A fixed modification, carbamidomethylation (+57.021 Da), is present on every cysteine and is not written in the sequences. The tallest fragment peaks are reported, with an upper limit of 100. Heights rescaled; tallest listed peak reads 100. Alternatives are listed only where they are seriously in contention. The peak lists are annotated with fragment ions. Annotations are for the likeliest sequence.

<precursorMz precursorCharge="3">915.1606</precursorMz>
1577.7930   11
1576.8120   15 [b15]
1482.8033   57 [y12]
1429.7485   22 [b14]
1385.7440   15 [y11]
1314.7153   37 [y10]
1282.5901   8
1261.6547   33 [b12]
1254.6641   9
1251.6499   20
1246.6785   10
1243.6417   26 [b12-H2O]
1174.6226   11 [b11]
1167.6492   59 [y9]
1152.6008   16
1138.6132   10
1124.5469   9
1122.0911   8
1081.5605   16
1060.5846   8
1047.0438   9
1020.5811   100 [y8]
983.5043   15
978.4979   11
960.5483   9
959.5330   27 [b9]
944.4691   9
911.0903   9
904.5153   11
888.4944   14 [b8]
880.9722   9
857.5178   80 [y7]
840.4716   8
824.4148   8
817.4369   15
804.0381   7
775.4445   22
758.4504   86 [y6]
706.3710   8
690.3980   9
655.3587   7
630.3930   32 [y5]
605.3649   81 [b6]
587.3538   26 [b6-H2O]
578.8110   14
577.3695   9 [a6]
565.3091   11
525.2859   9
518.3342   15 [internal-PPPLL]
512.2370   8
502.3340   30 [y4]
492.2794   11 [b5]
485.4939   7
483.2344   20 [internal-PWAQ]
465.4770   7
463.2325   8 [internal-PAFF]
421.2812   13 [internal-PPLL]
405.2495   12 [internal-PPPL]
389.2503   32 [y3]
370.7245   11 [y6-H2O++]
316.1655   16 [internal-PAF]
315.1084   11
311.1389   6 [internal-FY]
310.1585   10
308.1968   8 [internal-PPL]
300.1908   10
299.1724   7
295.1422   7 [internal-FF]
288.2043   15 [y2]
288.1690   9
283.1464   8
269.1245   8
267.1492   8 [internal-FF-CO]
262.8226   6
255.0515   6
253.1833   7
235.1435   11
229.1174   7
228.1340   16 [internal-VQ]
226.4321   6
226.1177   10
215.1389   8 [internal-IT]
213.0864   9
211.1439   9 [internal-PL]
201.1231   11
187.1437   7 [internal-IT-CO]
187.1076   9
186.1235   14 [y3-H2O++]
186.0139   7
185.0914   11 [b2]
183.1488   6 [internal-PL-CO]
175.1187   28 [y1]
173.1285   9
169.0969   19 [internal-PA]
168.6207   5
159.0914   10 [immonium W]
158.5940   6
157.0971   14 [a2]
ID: SPPPLLPWAQSSPAFFYVQQITLR
Assignment confidence: 0.99
Not ruled out: none
Modified residues: none | Theoretical neutral mass: 2742.4534 Da | Intensity explained: 68% | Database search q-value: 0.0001 | Taxon: Drosophila melanogaster | Measured neutral mass: 2742.460 Da | Order not shown by the fragments: S1-P2, P3-L5, P7-W8, Q10-S11

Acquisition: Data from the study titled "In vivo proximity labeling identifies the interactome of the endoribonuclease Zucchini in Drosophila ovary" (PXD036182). The sample derives from Drosophila melanogaster. Conditions of this sample: material: ovary; genotype: transgenic Zucchini-TurboID; treatment: bait: Zucchini-TurboID; extract: streptavidin-enriched biotinylated peptides. Enzymatic digestion was performed using trypsin. Spectra were recorded on Orbitrap Eclipse using HCD fragmentation.